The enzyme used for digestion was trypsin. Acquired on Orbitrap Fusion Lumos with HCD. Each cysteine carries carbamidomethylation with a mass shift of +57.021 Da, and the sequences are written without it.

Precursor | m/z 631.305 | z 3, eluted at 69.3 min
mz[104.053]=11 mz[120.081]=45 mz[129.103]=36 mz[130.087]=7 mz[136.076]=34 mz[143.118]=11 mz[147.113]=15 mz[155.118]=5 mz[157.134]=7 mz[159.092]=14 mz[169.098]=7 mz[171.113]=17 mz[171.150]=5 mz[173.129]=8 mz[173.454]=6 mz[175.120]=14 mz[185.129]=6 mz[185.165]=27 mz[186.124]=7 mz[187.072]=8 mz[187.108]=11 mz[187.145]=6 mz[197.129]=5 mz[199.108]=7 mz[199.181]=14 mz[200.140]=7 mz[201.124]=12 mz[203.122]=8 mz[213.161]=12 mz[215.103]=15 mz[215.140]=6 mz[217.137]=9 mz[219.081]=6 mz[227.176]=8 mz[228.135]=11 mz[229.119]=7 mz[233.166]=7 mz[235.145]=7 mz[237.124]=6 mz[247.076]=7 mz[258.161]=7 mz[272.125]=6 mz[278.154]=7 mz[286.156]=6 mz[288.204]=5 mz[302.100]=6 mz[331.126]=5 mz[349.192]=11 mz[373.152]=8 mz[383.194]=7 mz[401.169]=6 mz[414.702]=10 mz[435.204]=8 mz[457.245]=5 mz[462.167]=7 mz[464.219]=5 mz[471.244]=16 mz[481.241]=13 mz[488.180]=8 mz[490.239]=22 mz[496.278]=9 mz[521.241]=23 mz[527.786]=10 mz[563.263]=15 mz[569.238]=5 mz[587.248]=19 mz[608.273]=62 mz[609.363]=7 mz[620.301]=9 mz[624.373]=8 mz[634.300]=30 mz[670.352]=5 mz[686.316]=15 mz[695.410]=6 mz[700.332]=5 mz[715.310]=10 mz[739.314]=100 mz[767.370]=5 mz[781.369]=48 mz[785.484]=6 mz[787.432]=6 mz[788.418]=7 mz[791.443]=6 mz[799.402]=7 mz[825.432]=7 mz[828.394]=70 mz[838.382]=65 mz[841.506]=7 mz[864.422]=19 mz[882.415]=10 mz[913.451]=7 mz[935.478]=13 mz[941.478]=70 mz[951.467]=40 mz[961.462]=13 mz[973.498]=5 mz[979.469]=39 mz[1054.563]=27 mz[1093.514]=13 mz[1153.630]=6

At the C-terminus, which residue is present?
The residue is arginine (R).

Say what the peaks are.
175.120 y1 +R | 435.204 y3 +ME | 563.263 y4 +Q | 634.300 y5 +A | 781.369 y6 +F | 882.415 y7 +T | 979.469 y8 +P | 490.239 y8++ | 1093.514 y9 +N | 215.103 b2 +VD | 272.125 b3 +G | 401.169 b4 +E | 587.248 b5 +W | 686.316 b6 +V | 799.402 b7 +I | 913.451 b8 +N | 961.462 y8-H2O | 569.238 b5-H2O | 187.108 a2 | 302.100 internal-DGE | 373.152 internal-GEW | 488.180 internal-DGEW | 104.053 imm(M) | 120.081 imm(F) | 159.092 imm(W)

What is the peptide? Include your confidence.
1. VDGEWVINPTFAQMER | 0.99
Likely also present: MDAKPGDLILVMSGDAMK (3+, m/z 631.32): 147.113 y1 | 247.076 b2 | 278.154 y2 | 349.192 y3 | 464.219 y4 | 521.241 y5 | 608.273 y6 | 715.310 b7 | 739.314 y7 | 828.394 b8 | 838.382 y8 | 941.478 b9 | 951.467 y9 | 1054.563 b10 | 1153.630 b11